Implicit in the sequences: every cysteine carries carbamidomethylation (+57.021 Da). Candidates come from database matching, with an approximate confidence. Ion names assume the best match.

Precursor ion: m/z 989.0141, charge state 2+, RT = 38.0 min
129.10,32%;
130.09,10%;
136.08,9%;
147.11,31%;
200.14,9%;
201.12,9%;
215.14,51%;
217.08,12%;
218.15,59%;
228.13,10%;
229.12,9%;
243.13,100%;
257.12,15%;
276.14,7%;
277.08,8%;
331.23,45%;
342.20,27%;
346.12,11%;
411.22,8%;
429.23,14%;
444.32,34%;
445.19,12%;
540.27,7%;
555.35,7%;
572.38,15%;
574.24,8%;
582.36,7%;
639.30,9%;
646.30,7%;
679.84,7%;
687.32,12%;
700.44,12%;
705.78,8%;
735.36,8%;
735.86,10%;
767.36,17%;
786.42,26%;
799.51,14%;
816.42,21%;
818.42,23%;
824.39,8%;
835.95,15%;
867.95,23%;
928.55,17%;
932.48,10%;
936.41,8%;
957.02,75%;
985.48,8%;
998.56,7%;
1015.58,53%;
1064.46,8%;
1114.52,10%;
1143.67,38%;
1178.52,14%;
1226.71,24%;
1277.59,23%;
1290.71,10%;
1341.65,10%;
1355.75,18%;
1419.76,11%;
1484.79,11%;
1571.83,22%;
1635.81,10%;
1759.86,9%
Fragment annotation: y1 +K (147.11), y2 +A (218.15), y3 +L (331.23), y4 +L (444.32), y5 +Q (572.38), y6 +Q (700.44), y7 +V (799.51), y8 +E (928.55), y9 +S (1015.58), y10 +K (1143.67), y11 +M[Oxidation] (1290.71), y12 +E (1419.76), y14^2+ +SE (818.42), y15^2+ +V (867.95), y16^2+ +E (932.48), b2 +IE (243.13), b3 +V (342.20), b4 +S (429.23), b6 +EE (687.32), b10 (1178.52), b11 +V (1277.59), b11^2+ (639.30), b13^2+ +QQ (767.36), y1-H2O (129.10), y1-NH3 (130.09), y2-H2O (200.14), y2-NH3 (201.12), y5-NH3 (555.35), y9-NH3 (998.56), y11-CH4SO (1226.71), y12-CH4SO (1355.75), y13-CH4SO (1484.79), y14-CH4SO (1571.83), y14-CH4SO^2+ (786.42), y15-CH4SO^2+ (835.95), b4-H2O (411.22), b5-H2O (540.27), b9-CH4SO (985.48), b10-CH4SO (1114.52), b12-CH4SO (1341.65), a2 (215.14), precursor-CH4SO^2+ (957.02), internal SE (217.08), internal VQ (228.13), internal EV (229.12), internal QQ (257.12), internal M[Oxidation]K (276.14), internal EM[Oxidation] (277.08), internal SEE (346.12), internal EVSE (445.19)
Top hit: IEVSEEM[Oxidation]KSEVQQLLAK (99%)
Modified residues: oxidation on M7
Precursor mass error: +0.0 ppm
Matched intensity: 89%

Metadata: Sample source (organism): Prevotella intermedia ATCC 25611 = DSM 20706. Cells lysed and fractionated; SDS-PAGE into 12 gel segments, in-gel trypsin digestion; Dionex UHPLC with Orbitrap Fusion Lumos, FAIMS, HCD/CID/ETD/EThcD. The sample: strain: ATCC 25611. Enzyme: trypsin. The instrument was Orbitrap Fusion Lumos.